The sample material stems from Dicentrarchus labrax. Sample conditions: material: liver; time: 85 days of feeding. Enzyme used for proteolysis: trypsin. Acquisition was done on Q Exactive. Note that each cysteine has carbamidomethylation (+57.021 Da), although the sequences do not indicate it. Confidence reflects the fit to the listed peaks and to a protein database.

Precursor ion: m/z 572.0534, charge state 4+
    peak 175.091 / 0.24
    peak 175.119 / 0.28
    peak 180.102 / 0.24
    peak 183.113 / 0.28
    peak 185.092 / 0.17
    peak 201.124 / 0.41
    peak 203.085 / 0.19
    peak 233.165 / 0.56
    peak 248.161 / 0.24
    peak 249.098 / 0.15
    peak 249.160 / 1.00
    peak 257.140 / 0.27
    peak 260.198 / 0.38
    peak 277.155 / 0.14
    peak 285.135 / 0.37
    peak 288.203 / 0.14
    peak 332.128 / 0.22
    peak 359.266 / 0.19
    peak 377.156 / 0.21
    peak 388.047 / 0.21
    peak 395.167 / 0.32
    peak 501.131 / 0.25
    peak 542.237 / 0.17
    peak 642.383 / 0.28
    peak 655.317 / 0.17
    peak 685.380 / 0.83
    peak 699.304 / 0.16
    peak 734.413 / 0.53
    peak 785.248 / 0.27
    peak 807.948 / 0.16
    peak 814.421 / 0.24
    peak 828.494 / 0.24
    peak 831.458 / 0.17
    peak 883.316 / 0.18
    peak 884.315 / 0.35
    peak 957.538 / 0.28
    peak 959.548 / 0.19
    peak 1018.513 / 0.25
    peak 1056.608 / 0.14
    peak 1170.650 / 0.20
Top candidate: YLEQHFPSLNVESRPEVLK (0.99)
Mods: none
Formula: C104H161N27O31
Mass error: -0.3 ppm
Protein: Heterochromatin protein 1-binding protein 3 (A0A8C4NHR9)
Observed mass: 2284.184 Da
Stretches of unproven order: Y1-L2, E3-H5, P7-L9, S13-E16, L18-K19
Ions assigned: a2 at 249.160, y2 at 260.198, b2 at 277.155, y3 at 359.266, int. EQH-H2O at 377.156, int. EQH at 395.167, int. EQHF at 542.237, y13²⁺ at 734.413, y14²⁺ at 807.948, y7 at 828.494, y8 at 957.538, y9 at 1056.608, y10 at 1170.650